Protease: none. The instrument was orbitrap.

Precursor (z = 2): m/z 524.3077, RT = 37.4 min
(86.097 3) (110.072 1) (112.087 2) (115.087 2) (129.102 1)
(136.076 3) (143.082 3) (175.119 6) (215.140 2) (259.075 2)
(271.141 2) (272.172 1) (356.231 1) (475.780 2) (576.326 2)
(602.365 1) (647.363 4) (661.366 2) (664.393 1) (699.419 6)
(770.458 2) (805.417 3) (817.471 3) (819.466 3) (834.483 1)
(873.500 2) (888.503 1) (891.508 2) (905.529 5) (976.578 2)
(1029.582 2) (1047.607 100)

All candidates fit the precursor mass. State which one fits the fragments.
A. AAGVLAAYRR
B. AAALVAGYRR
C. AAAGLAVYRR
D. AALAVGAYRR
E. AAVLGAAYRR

Option: C; peptide: AAAGLAVYRR. Ion types: b and y; matched: 5 for A, 6 for B, 8 for C, 5 for D and 5 for E.

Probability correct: 0.99
Peak labels: prec at 1047.607 | y1 at 175.119 | y8 at 905.529 | y5-NH3 at 647.363 | b2 at 143.082 | immonium Y at 136.076 | immonium L/I at 86.097 | y7-NH3 at 817.471 | y9 at 976.578 | immonium R-NH3 at 112.087 | b4 at 271.141 | y4-NH3 at 576.326 | a2 at 115.087 | b9 at 873.500 | y5 at 664.393 | y8-NH3 at 888.503 | y7 at 834.483